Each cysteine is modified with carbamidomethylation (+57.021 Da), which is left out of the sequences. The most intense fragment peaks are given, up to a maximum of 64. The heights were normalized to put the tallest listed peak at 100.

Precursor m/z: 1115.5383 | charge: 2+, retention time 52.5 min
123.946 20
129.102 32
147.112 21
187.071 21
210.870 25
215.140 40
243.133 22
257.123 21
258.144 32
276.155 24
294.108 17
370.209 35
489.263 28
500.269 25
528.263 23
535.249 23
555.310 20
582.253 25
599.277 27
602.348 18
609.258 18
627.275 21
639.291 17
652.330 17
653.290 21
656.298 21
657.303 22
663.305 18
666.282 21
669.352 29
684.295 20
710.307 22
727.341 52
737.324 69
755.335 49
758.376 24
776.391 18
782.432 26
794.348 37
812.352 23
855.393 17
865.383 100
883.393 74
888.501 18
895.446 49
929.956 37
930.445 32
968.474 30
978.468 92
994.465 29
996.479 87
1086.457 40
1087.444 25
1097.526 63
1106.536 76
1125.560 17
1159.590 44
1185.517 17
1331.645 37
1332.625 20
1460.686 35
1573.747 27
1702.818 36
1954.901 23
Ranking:
#1 ELEGVELEGDERLNELEEK | 99%
Mods: none
Precursor error: -1.3 ppm
Bonds covered: 9 of 18
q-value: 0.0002
Assignments: y1 147.112 | y2 276.155 | y9 1159.590 | y11 1331.645 | y12 1460.686 | y13 1573.747 | y14 1702.818 | y16 2+ 929.956 | y17 2+ 994.465 | b2 243.133 | b5 528.263 | b6 657.303 | b17 1954.901 | y1-H2O 129.102 | y2-H2O 258.144 | y4-H2O 500.269 | b6-H2O 639.291 | a2 215.140 | p-H2O 2+ 1106.536

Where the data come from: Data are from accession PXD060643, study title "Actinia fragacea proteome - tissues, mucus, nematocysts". The sample derives from Actinia fragacea. Experimental condition: extract: SDT buffer protein extract, trypsin digest. Digestion of the proteins employed trypsin. Peptides were fragmented with HCD and the spectra were recorded on Q Exactive HF.